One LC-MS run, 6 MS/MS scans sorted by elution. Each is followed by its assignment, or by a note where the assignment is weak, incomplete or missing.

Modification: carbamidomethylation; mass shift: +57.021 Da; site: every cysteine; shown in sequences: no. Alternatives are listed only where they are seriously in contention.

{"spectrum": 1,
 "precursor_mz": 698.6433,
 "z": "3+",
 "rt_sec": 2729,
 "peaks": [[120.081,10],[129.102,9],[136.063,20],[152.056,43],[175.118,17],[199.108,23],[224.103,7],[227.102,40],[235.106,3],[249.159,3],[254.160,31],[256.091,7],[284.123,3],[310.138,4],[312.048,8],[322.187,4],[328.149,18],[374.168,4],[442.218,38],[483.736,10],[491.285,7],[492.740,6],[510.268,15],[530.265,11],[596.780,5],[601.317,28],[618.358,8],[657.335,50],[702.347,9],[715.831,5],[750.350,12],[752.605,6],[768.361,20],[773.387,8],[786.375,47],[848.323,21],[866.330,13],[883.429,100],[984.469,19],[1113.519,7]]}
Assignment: RPTSTSSS[Phospho]PETPEFSTFR (prob. 0.40) or RPTSTSS[Phospho]SPETPEFSTFR (prob. 0.15) or RPTSTS[Phospho]SSPETPEFSTFR (prob. 0.15) or RPTS[Phospho]TSSSPETPEFSTFR (prob. 0.10)
The fragments leave the site open.
Matched peaks for the leading candidate:
m/z 175.12: y1
m/z 322.19: y2
m/z 510.27: y4
m/z 657.34: y5
m/z 786.38: y6
m/z 883.43: y7
m/z 442.22: y7 2+
m/z 984.47: y8
m/z 492.74: y8 2+
m/z 1113.52: y9
m/z 254.16: b2
m/z 768.36: y6-H2O
m/z 483.74: y8-H2O 2+
m/z 596.78: y10-H2O 2+
m/z 866.33: b8-H2O
m/z 199.11: PT internal
m/z 227.10: PE internal
m/z 235.11: FS internal
m/z 310.14: PET-H2O internal
m/z 328.15: PET internal
m/z 374.17: PEF internal
m/z 120.08: immonium F

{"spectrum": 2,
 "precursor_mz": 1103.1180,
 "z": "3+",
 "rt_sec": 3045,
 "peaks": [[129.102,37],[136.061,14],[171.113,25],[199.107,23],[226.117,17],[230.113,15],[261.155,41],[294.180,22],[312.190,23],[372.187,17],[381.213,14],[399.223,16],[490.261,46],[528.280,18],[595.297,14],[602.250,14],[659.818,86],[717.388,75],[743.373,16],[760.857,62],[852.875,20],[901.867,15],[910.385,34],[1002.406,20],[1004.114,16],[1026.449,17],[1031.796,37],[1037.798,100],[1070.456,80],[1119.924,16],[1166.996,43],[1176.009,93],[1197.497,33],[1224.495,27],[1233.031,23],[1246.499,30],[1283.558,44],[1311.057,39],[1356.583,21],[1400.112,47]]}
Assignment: TPLSFTNPLHS[Phospho]DDS[Phospho]DSDERNSDGAVTQNK (prob. 0.70) or TPLSFTNPLHS[Phospho]DDSDS[Phospho]DERNSDGAVTQNK (prob. 0.15)
The fragments leave the site open.
Matched peaks for the leading candidate:
m/z 261.16: y2
m/z 490.26: y4
m/z 717.39: y7
m/z 595.30: y11 2+
m/z 659.82: y12 2+
m/z 901.87: y16 2+
m/z 199.11: b2
m/z 312.19: b3
m/z 399.22: b4
m/z 129.10: y1-H2O
m/z 372.19: y3-NH3
m/z 852.88: y16-H3PO4 2+
m/z 910.39: y17-H3PO4 2+
m/z 1119.92: y20-H3PO4 2+
m/z 294.18: b3-H2O
m/z 381.21: b4-H2O
m/z 528.28: b5-H2O
m/z 743.37: b7-H2O
m/z 171.11: a2
m/z 1070.46: parent-H3PO4 3+
m/z 230.11: TQ internal

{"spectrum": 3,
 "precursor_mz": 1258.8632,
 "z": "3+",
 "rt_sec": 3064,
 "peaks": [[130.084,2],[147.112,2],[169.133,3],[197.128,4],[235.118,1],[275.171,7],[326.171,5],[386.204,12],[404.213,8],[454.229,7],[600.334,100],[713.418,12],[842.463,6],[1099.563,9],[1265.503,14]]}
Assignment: NGFPHPEPDCNPSEAASEESNS[Phospho]EIEQEIPVEQK (prob. 0.25) or NGFPHPEPDCNPSEAASEES[Phospho]NSEIEQEIPVEQK (prob. 0.20) or NGFPHPEPDCNPSEAAS[Phospho]EESNSEIEQEIPVEQK (prob. 0.20) or NGFPHPEPDCNPS[Phospho]EAASEESNSEIEQEIPVEQK (prob. 0.20)
The fragments leave the site open.
Matched peaks for the leading candidate:
m/z 147.11: y1
m/z 275.17: y2
m/z 404.21: y3
m/z 600.33: y5
m/z 713.42: y6
m/z 842.46: y7
m/z 1099.56: y9
m/z 1265.50: b11
m/z 130.08: y1-NH3
m/z 386.20: y3-H2O
m/z 169.13: PV-CO internal
m/z 197.13: PV internal
m/z 235.12: PH internal
m/z 326.17: PVE internal
m/z 454.23: PVEQ internal

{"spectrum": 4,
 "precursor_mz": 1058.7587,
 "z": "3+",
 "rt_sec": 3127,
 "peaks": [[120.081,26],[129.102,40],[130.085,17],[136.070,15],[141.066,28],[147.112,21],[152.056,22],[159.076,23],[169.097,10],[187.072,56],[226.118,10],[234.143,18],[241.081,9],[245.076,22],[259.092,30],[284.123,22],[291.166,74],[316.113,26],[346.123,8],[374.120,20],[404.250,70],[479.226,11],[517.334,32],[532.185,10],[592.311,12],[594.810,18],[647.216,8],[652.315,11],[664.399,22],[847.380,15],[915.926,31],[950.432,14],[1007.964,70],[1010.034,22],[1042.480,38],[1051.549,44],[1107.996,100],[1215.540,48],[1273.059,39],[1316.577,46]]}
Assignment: ADEESDSQMS[Phospho]PSHSSTDDHSNWFIIGSK (prob. 0.98)
Modifications: phosphorylation on S10
Matched peaks:
m/z 147.11: y1
m/z 234.14: y2
m/z 291.17: y3
m/z 404.25: y4
m/z 517.33: y5
m/z 664.40: y6
m/z 1051.55: y9
m/z 594.81: y10 2+
m/z 652.32: y11 2+
m/z 847.38: y15 2+
m/z 915.93: y16 2+
m/z 1007.96: y18 2+
m/z 187.07: b2
m/z 316.11: b3
m/z 532.19: b5
m/z 647.22: b6
m/z 129.10: y1-H2O
m/z 130.09: y1-NH3
m/z 950.43: y17-H2O 2+
m/z 1042.48: y19-H3PO4 2+
m/z 1108.00: y20-H3PO4 2+
m/z 1215.54: y22-H3PO4 2+
m/z 1273.06: y23-H3PO4 2+
m/z 1316.58: y24-H3PO4 2+
m/z 159.08: a2
m/z 241.08: EE-H2O internal
m/z 245.08: DE internal
m/z 259.09: EE internal
m/z 346.12: EES internal
m/z 374.12: DEE internal
m/z 120.08: immonium F

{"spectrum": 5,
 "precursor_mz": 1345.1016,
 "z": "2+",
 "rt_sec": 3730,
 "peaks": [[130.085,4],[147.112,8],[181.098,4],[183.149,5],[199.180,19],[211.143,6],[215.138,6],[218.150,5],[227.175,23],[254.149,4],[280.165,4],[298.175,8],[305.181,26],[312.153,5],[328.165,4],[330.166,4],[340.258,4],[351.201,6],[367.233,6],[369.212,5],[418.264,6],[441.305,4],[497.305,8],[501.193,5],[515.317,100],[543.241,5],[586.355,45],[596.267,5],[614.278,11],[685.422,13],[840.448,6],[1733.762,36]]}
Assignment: LILTDSGSAPTFCS[Phospho]DDEDVAPLSAK (prob. 0.65) or LILTDSGSAPT[Phospho]FCSDDEDVAPLSAK (prob. 0.20)
The fragments leave the site open.
Matched peaks for the leading candidate:
m/z 147.11: y1
m/z 218.15: y2
m/z 305.18: y3
m/z 418.26: y4
m/z 515.32: y5
m/z 586.36: y6
m/z 685.42: y7
m/z 227.18: b2
m/z 340.26: b3
m/z 441.31: b4
m/z 130.09: y1-NH3
m/z 497.31: y5-H2O
m/z 1733.76: y16-H3PO4
m/z 840.45: b9-H2O
m/z 199.18: a2
m/z 183.15: PL-CO internal
m/z 211.14: PL internal
m/z 215.14: LT internal
m/z 280.17: PLS-H2O internal
m/z 298.18: PLS internal
m/z 312.15: LTD-H2O internal
m/z 330.17: LTD internal
m/z 369.21: APLS internal

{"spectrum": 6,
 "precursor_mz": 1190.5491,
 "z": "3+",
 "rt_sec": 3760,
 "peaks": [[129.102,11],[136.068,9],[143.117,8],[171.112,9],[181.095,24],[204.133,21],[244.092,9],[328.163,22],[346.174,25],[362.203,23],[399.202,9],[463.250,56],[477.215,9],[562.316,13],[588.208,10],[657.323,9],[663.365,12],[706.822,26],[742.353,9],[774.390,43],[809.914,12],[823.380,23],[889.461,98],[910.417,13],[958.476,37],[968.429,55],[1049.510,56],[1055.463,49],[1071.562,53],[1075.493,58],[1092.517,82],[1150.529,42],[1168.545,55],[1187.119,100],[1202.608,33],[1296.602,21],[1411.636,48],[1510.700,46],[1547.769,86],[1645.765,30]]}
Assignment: GISEDSHLESLQDVGQSAAPTFMIS[Phospho]PETVTGTGK (prob. 0.99)
Modifications: phosphorylation on S25
Matched peaks:
m/z 204.13: y2
m/z 362.20: y4
m/z 463.25: y5
m/z 562.32: y6
m/z 663.37: y7
m/z 889.46: y9
m/z 823.38: y15 2+
m/z 171.11: b2
m/z 968.43: b9
m/z 1055.46: b10
m/z 1168.55: b11
m/z 1296.60: b12
m/z 1411.64: b13
m/z 1510.70: b14
m/z 129.10: y1-H2O
m/z 774.39: y8-H2O
m/z 958.48: y10-H3PO4
m/z 1071.56: y11-H3PO4
m/z 1202.61: y12-H3PO4
m/z 1547.77: y15-H3PO4
m/z 809.91: y16-H3PO4 2+
m/z 1150.53: b11-H2O
m/z 143.12: a2
m/z 244.09: QD internal
m/z 328.16: PTF-H2O internal
m/z 346.17: PTF internal
m/z 477.22: PTFM internal

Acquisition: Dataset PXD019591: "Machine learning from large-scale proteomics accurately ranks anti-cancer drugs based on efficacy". The sample derives from Homo sapiens. The sample: material: cancer cell line. The protease used was trypsin. The instrument used was Q Exactive Plus.